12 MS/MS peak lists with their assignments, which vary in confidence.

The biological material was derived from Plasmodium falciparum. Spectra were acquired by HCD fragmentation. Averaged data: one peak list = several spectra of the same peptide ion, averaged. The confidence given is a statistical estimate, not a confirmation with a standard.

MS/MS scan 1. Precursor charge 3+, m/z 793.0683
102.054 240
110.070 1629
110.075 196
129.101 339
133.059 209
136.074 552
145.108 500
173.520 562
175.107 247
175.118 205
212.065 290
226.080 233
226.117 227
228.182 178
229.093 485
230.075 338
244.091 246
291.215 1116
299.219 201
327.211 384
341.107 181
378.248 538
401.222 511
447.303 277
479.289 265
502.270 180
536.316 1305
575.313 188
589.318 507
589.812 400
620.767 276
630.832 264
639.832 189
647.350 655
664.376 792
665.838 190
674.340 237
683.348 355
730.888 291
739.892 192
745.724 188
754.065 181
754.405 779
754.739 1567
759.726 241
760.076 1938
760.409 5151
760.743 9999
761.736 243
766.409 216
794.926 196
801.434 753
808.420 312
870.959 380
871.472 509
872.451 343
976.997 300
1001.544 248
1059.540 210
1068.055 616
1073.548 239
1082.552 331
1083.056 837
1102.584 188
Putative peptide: (itraq4)-S(ph)LPDRTPFHTSLHQGTSK(itraq4) [0.60] or (itraq4)-SLPDRT(ph)PFHTSLHQGTSK(itraq4) [0.40]
Too few site-determining ions to place the modification firmly.
Fragment matches under the best match:
| m/z | ion |
|---|---|
| 291.22 | y1 |
| 378.25 | y2 |
| 479.29 | y3 |
| 536.32 | y4 |
| 664.38 | y5 |
| 801.43 | y6 |
| 401.22 | y6(2+) |
| 1001.54 | y8 |
| 1102.58 | y9 |
| 870.96 | y14(2+) |
| 977.00 | y16(2+) |
| 647.35 | y5-17 |
| 327.21 | b2-98 |
| 589.32 | b9-98(2+) |
| 639.83 | b10-98(2+) |
| 683.35 | b11-98(2+) |
| 739.89 | b12-98(2+) |
| 808.42 | b13-98(2+) |
| 872.45 | b14-98(2+) |
| 760.41 | precursor-98(3+) |
| 502.27 | internal RTPF |
| 110.07 | imm H |
| 145.11 | intact tag |
| 589.81 | b9-98(2+) 13C |
| 760.74 | precursor-98(3+) 13C |
| 871.47 | y14(2+) 13C |

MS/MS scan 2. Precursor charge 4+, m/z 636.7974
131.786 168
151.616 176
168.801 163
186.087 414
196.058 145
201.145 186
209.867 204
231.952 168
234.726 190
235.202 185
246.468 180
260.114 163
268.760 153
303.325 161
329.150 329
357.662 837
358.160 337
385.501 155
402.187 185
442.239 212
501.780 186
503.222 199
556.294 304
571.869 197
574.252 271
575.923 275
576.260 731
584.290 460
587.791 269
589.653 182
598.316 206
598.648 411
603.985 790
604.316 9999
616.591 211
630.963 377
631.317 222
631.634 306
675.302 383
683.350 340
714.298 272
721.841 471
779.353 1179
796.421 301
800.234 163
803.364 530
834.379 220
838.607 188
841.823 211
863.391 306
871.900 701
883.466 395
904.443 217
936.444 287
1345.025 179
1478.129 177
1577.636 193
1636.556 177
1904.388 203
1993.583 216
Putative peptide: (itraq4)-QDDATGAGQDSENEVSLVSGHQR [0.90]
Mods: an iTRAQ 4-plex tag on the N-terminus
Formula: C98[13C]3H162N33[15N]O43
Calculated mass: 2543.1606 Da
Intensity explained: 52%
Bonds covered: 9 of 22
Order not shown by the fragments: Q1-D3, G6-A7, G8-N13, E14-V15, S19-R23
Fragment matches:
| m/z | ion |
|---|---|
| 584.29 | y5 |
| 683.35 | y6 |
| 796.42 | y7 |
| 883.47 | y8 |
| 442.24 | y8(2+) |
| 556.29 | y10(2+) |
| 503.22 | b3 |
| 574.25 | b4 |
| 675.30 | b5 |
| 803.36 | b7 |
| 604.32 | y11-18(2+) |
| 834.38 | y15-17(2+) |
| 714.30 | b6-18 |
| 186.09 | internal GQ |

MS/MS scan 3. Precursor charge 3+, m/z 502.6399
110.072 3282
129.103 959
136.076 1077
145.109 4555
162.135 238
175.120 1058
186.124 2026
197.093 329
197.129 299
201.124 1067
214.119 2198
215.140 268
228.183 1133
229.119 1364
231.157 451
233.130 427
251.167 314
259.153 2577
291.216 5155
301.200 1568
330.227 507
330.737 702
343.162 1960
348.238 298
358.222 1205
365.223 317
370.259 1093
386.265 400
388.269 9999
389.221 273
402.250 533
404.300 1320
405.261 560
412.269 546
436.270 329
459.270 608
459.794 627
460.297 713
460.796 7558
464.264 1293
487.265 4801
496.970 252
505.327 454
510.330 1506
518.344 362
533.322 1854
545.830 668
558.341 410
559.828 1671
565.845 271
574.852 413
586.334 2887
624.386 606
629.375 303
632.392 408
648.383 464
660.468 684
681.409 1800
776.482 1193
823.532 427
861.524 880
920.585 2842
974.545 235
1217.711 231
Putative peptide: (itraq4)-NVEVPYK(itraq4)PK(itraq4) [0.99]
Mods: an iTRAQ 4-plex tag on the N-terminus, an iTRAQ 4-plex tag on K7 and an iTRAQ 4-plex tag on K9
Formula: C62[13C]9H116N15[15N]3O17
Calculated mass: 1504.8979 Da
Intensity explained: 69%
Bonds covered: 8 of 8
Order not shown by the fragments: none
Fragment matches:
| m/z | ion |
|---|---|
| 291.22 | y1 |
| 388.27 | y2 |
| 660.47 | y3 |
| 330.74 | y3(2+) |
| 823.53 | y4 |
| 412.27 | y4(2+) |
| 920.59 | y5 |
| 460.80 | y5(2+) |
| 510.33 | y6(2+) |
| 574.85 | y7(2+) |
| 624.39 | y8(2+) |
| 259.15 | b1 |
| 358.22 | b2 |
| 487.27 | b3 |
| 586.33 | b4 |
| 559.83 | b7(2+) |
| 370.26 | y2-18 |
| 186.12 | y2-17(2+) |
| 565.85 | y7-18(2+) |
| 231.16 | a1 |
| 330.23 | a2 |
| 459.27 | a3 |
| 558.34 | a4 |
| 496.97 | precursor-17(3+) |
| 197.13 | internal VP |
| 201.12 | internal VE-28 |
| 229.12 | internal VE |
| 436.27 | internal YK(itraq4) |
| 533.32 | internal PYK(itraq4) |
| 632.39 | internal VPYK(itraq4) |
| 136.08 | imm Y |
| 145.11 | intact tag |

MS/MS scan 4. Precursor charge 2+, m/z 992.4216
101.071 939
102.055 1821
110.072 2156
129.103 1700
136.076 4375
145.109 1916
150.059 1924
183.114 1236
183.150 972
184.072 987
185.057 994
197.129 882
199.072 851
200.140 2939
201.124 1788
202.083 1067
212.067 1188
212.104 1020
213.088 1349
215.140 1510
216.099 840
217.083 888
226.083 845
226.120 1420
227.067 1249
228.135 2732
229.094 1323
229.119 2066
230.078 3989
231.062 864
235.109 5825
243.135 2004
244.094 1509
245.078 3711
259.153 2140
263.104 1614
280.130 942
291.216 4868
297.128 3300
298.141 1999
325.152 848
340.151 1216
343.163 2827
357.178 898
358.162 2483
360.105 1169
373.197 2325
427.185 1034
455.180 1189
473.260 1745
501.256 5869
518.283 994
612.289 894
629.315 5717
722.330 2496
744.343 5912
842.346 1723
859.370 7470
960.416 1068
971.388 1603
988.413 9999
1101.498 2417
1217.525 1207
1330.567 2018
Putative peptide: (itraq4)-NNQQDDELDNLEDFM [0.99]
Mods: an iTRAQ 4-plex tag on the N-terminus
Formula: C78[13C]3H122N21[15N]O34S
Calculated mass: 1982.8286 Da
Intensity explained: 49%
Bonds covered: 11 of 14
Order not shown by the fragments: D9-N10, L11-D13
Fragment matches:
| m/z | ion |
|---|---|
| 150.06 | y1 |
| 297.13 | y2 |
| 259.15 | b1 |
| 373.20 | b2 |
| 501.26 | b3 |
| 629.32 | b4 |
| 744.34 | b5 |
| 859.37 | b6 |
| 988.41 | b7 |
| 1101.50 | b8 |
| 1330.57 | b10 |
| 612.29 | b4-17 |
| 842.35 | b6-17 |
| 971.39 | b7-17 |
| 473.26 | a3 |
| 960.42 | a7 |
| 340.15 | internal DEL-18 |
| 343.16 | internal LDN |
| 357.18 | internal NLE |
| 358.16 | internal DEL |
| 360.11 | internal DDE |
| 101.07 | imm Q |
| 102.06 | imm E |
| 145.11 | intact tag |

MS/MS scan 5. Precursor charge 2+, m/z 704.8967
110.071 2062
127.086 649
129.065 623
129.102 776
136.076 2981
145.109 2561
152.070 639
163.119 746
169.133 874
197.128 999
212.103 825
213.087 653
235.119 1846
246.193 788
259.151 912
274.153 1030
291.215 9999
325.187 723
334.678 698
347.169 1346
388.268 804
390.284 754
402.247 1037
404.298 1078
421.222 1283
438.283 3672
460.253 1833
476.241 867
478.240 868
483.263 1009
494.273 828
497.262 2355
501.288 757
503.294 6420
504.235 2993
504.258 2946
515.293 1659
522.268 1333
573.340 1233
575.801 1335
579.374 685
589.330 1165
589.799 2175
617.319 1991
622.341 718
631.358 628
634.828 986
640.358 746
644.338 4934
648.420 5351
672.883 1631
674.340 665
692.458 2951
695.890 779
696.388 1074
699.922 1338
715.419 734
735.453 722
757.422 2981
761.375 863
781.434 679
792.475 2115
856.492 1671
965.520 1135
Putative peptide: (itraq4)-NMNIGSPLFK(itraq4) [0.99]
Mods: an iTRAQ 4-plex tag on the N-terminus and an iTRAQ 4-plex tag on K10
Formula: C58[13C]6H105N15[15N]2O16S
Calculated mass: 1407.7788 Da
Intensity explained: 34%
Bonds covered: 7 of 9
Order not shown by the fragments: M2-N3, P7-L8
Fragment matches:
| m/z | ion |
|---|---|
| 291.22 | y1 |
| 438.28 | y2 |
| 648.42 | y4 |
| 735.45 | y5 |
| 792.48 | y6 |
| 259.15 | b1 |
| 504.24 | b3 |
| 617.32 | b4 |
| 674.34 | b5 |
| 761.38 | b6 |
| 476.24 | a3 |
| 589.33 | a4 |
| 695.89 | precursor-18(2+) |
| 696.39 | precursor-17(2+) |
| 145.11 | intact tag |

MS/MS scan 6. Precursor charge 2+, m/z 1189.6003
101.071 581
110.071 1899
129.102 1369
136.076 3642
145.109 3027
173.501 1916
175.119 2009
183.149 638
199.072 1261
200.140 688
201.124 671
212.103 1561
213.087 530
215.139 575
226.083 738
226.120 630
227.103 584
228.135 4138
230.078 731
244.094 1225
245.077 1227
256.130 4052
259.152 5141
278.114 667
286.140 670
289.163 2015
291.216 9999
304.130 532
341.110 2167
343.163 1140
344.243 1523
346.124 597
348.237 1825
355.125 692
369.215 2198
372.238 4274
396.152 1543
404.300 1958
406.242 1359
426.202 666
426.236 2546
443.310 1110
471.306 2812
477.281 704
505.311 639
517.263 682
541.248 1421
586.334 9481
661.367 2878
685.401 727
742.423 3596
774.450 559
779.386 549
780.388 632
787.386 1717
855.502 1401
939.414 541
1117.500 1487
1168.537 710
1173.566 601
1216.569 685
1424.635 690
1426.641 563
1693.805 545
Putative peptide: (itraq4)-NIVDVGLVEQDIC(cam)C(cam)NVDK(itraq4) [0.99]
Mods: an iTRAQ 4-plex tag on the N-terminus, carbamidomethylation on C13, carbamidomethylation on C14 and an iTRAQ 4-plex tag on K18
Formula: C94[13C]6H168N26[15N]2O34S2
Calculated mass: 2377.1861 Da
Intensity explained: 45%
Bonds covered: 13 of 17
Order not shown by the fragments: E9-I12, C14-N15
Fragment matches:
| m/z | ion |
|---|---|
| 291.22 | y1 |
| 406.24 | y2 |
| 505.31 | y3 |
| 779.39 | y5 |
| 939.41 | y6 |
| 1424.64 | y10 |
| 1693.81 | y13 |
| 259.15 | b1 |
| 372.24 | b2 |
| 471.31 | b3 |
| 586.33 | b4 |
| 685.40 | b5 |
| 742.42 | b6 |
| 855.50 | b7 |
| 344.24 | a2 |
| 443.31 | a3 |
| 244.09 | internal QD |
| 101.07 | imm Q |
| 145.11 | intact tag |

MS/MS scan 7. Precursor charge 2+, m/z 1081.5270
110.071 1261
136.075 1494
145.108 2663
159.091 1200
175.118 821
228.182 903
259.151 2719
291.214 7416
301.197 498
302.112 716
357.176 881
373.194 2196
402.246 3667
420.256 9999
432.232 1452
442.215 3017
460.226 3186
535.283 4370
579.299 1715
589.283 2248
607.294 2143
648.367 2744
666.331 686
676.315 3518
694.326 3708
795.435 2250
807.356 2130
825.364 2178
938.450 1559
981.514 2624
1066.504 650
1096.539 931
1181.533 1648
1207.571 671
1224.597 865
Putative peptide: (itraq4)-NNSFSMLQDWFIDEK(itraq4) [0.99]
Mods: an iTRAQ 4-plex tag on the N-terminus and an iTRAQ 4-plex tag on K15
Formula: C92[13C]6H144N22[15N]2O29S
Calculated mass: 2161.0394 Da
Intensity explained: 94%
Bonds covered: 14 of 14
Order not shown by the fragments: none
Fragment matches:
| m/z | ion |
|---|---|
| 291.21 | y1 |
| 420.26 | y2 |
| 535.28 | y3 |
| 648.37 | y4 |
| 795.44 | y5 |
| 981.51 | y6 |
| 1096.54 | y7 |
| 1224.60 | y8 |
| 259.15 | b1 |
| 373.19 | b2 |
| 460.23 | b3 |
| 607.29 | b4 |
| 694.33 | b5 |
| 825.36 | b6 |
| 938.45 | b7 |
| 1066.50 | b8 |
| 1181.53 | b9 |
| 402.25 | y2-18 |
| 1207.57 | y8-17 |
| 442.22 | b3-18 |
| 589.28 | b4-18 |
| 676.32 | b5-18 |
| 807.36 | b6-18 |
| 432.23 | a3 |
| 579.30 | a4 |
| 666.33 | a5 |
| 302.11 | internal DW |
| 357.18 | internal LQD |
| 159.09 | imm W |
| 145.11 | intact tag |

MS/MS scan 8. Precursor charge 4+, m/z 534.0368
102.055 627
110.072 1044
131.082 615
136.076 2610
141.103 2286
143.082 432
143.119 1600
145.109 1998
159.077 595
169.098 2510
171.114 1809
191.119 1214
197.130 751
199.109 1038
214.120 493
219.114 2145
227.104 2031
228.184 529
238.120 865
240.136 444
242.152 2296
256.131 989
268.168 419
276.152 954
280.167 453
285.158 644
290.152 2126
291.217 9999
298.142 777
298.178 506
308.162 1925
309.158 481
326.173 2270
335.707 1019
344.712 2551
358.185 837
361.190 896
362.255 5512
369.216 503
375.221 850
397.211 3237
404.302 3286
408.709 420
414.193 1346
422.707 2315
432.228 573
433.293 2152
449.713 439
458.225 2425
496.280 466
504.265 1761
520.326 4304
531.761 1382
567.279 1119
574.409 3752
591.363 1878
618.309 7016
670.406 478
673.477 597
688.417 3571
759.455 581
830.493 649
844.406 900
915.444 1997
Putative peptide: (itraq4)-MVENPEAFAAVAAPASAAK(itraq4) [0.99]
Mods: an iTRAQ 4-plex tag on the N-terminus and an iTRAQ 4-plex tag on K19
Formula: C89[13C]6H153N23[15N]2O28S
Calculated mass: 2132.1180 Da
Intensity explained: 68%
Bonds covered: 14 of 18
Order not shown by the fragments: P5-E6, F8-V11
Fragment matches:
| m/z | ion |
|---|---|
| 291.22 | y1 |
| 362.26 | y2 |
| 433.29 | y3 |
| 520.33 | y4 |
| 591.36 | y5 |
| 688.42 | y6 |
| 344.71 | y6(2+) |
| 759.46 | y7 |
| 830.49 | y8 |
| 276.15 | b1 |
| 375.22 | b2 |
| 504.27 | b3 |
| 618.31 | b4 |
| 844.41 | b6 |
| 915.44 | b7 |
| 670.41 | y6-18 |
| 335.71 | y6-18(2+) |
| 131.08 | internal AS-28 |
| 141.10 | internal AP-28 |
| 143.08 | internal AA |
| 143.12 | internal AV-28 |
| 159.08 | internal AS |
| 169.10 | internal AP |
| 171.11 | internal AV |
| 191.12 | internal AF-28 |
| 199.11 | internal PE-28 |
| 219.11 | internal AF |
| 227.10 | internal PE |
| 238.12 | internal PAS-18 |
| 240.14 | internal AAP |
| 242.15 | internal AAV |
| 256.13 | internal PAS |
| 290.15 | internal AFA |
| 298.14 | internal PEA |
| 361.19 | internal AFAA |
| 102.06 | imm E |
| 145.11 | intact tag |

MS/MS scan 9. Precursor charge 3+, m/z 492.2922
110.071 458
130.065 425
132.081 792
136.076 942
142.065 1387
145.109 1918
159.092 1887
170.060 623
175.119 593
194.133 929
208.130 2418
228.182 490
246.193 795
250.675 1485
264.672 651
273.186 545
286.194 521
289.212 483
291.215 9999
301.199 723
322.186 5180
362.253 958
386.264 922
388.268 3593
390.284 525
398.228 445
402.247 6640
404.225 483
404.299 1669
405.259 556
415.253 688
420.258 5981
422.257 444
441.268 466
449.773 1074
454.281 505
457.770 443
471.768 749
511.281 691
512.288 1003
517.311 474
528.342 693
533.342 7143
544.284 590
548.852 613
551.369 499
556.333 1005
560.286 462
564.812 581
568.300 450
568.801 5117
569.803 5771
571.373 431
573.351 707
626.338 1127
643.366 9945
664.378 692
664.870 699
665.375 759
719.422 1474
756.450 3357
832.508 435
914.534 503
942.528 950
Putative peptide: (itraq4)-RNIDIWIEK(itraq4) [0.99]
Mods: an iTRAQ 4-plex tag on the N-terminus and an iTRAQ 4-plex tag on K9
Formula: C62[13C]6H111N17[15N]2O17
Calculated mass: 1473.8547 Da
Intensity explained: 59%
Bonds covered: 7 of 8
Order not shown by the fragments: R1-N2
Fragment matches:
| m/z | ion |
|---|---|
| 291.22 | y1 |
| 420.26 | y2 |
| 533.34 | y3 |
| 719.42 | y4 |
| 832.51 | y5 |
| 415.25 | b2 |
| 208.13 | b2(2+) |
| 528.34 | b3 |
| 264.67 | b3(2+) |
| 643.37 | b4 |
| 322.19 | b4(2+) |
| 756.45 | b5 |
| 942.53 | b6 |
| 471.77 | b6(2+) |
| 402.25 | y2-18 |
| 398.23 | b2-17 |
| 626.34 | b4-17 |
| 914.53 | a6 |
| 159.09 | imm W |
| 145.11 | intact tag |

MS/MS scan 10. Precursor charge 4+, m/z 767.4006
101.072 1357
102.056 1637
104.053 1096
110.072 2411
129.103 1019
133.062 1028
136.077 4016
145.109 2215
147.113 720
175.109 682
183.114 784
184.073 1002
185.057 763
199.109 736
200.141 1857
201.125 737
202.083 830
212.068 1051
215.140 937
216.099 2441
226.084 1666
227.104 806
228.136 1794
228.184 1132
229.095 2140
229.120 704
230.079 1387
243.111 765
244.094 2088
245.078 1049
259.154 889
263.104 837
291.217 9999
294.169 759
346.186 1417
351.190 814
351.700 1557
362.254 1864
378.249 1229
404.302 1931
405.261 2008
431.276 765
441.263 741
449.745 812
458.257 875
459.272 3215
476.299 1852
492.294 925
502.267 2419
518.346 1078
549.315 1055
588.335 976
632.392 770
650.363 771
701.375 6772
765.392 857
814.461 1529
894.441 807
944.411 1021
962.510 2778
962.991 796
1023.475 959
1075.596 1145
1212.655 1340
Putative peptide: (itraq4)-NSIQNITNLNEQNNIHISNENNIK(itraq4) [0.99]
Mods: an iTRAQ 4-plex tag on the N-terminus and an iTRAQ 4-plex tag on K24
Formula: C122[13C]6H212N40[15N]2O45
Calculated mass: 3065.5734 Da
Intensity explained: 43%
Bonds covered: 13 of 23
Order not shown by the fragments: Q4-N5, T7-L9, N10-I15, S18-E20
Fragment matches:
| m/z | ion |
|---|---|
| 291.22 | y1 |
| 404.30 | y2 |
| 518.35 | y3 |
| 632.39 | y4 |
| 962.51 | y7 |
| 1075.60 | y8 |
| 1212.66 | y9 |
| 962.99 | y15(2+) |
| 259.15 | b1 |
| 346.19 | b2 |
| 459.27 | b3 |
| 701.38 | b5 |
| 814.46 | b6 |
| 441.26 | b3-18 |
| 431.28 | a3 |
| 101.07 | imm Q |
| 102.06 | imm E |
| 110.07 | imm H |
| 145.11 | intact tag |

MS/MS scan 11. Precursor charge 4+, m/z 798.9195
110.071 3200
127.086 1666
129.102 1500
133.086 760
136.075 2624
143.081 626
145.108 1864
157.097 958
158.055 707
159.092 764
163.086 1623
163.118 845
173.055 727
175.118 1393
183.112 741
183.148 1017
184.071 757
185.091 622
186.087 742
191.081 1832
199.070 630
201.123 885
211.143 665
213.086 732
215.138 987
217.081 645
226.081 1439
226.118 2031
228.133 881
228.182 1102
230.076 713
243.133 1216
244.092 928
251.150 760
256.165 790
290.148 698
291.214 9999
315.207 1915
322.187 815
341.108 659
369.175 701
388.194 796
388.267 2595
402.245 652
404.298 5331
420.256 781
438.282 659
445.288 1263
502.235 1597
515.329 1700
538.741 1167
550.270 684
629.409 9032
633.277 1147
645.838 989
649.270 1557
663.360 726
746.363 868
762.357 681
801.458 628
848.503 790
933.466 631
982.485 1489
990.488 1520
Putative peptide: (itraq4)-NENM(ox)LENAQLIAHLNNIIENDPQLK(itraq4) [0.90]
Mods: an iTRAQ 4-plex tag on the N-terminus, oxidation on M4 and an iTRAQ 4-plex tag on K25
Formula: C131[13C]6H226N38[15N]2O45S
Calculated mass: 3191.6488 Da
Intensity explained: 57%
Bonds covered: 9 of 24
Taxon: Plasmodium falciparum
Order not shown by the fragments: N1-E2, E6-N15, I17-D21, P22-Q23
Fragment matches:
| m/z | ion |
|---|---|
| 291.21 | y1 |
| 404.30 | y2 |
| 629.41 | y4 |
| 315.21 | y4(2+) |
| 388.19 | b2 |
| 502.24 | b3 |
| 649.27 | b4 |
| 762.36 | b5 |
| 933.47 | b15(2+) |
| 990.49 | b16(2+) |
| 515.33 | y3-17 |
| 185.09 | internal DP-28 |
| 186.09 | internal NA |
| 213.09 | internal DP |
| 215.14 | internal LE-28 |
| 226.08 | internal EN-18 |
| 226.12 | internal PQ |
| 228.13 | internal LN |
| 230.08 | internal ND |
| 243.13 | internal LE |
| 244.09 | internal EN |
| 251.15 | internal HL |
| 322.19 | internal IAH |
| 110.07 | imm H |
| 145.11 | intact tag |

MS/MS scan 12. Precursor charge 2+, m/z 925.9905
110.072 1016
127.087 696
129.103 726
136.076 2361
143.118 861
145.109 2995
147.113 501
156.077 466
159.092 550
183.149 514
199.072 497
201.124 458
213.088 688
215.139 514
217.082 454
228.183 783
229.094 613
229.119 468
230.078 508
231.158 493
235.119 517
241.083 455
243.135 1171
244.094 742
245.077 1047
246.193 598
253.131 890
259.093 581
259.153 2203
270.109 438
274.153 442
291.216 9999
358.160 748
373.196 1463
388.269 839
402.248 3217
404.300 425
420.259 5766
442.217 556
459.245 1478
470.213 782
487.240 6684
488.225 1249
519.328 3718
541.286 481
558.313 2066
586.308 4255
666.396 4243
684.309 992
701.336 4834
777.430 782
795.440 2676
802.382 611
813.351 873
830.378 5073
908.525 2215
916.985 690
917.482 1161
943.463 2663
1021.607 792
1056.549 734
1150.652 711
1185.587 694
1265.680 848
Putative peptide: (itraq4)-NNNVDEIIEFVEK(itraq4) [0.99]
Mods: an iTRAQ 4-plex tag on the N-terminus and an iTRAQ 4-plex tag on K13
Formula: C76[13C]6H131N19[15N]2O27
Calculated mass: 1849.9665 Da
Intensity explained: 82%
Bonds covered: 12 of 12
Order not shown by the fragments: none
Fragment matches:
| m/z | ion |
|---|---|
| 291.22 | y1 |
| 420.26 | y2 |
| 519.33 | y3 |
| 666.40 | y4 |
| 795.44 | y5 |
| 908.53 | y6 |
| 1021.61 | y7 |
| 1150.65 | y8 |
| 1265.68 | y9 |
| 259.15 | b1 |
| 373.20 | b2 |
| 487.24 | b3 |
| 586.31 | b4 |
| 701.34 | b5 |
| 830.38 | b6 |
| 943.46 | b7 |
| 1056.55 | b8 |
| 1185.59 | b9 |
| 402.25 | y2-18 |
| 777.43 | y5-18 |
| 470.21 | b3-17 |
| 684.31 | b5-17 |
| 813.35 | b6-17 |
| 231.16 | a1 |
| 459.25 | a3 |
| 558.31 | a4 |
| 802.38 | a6 |
| 916.99 | precursor-18(2+) |
| 917.48 | precursor-17(2+) |
| 201.12 | internal VE-28 |
| 215.14 | internal EI-28 |
| 217.08 | internal DE-28 |
| 229.09 | internal NN |
| 229.12 | internal VE |
| 243.14 | internal EI |
| 245.08 | internal DE |
| 358.16 | internal DEI |
| 145.11 | intact tag |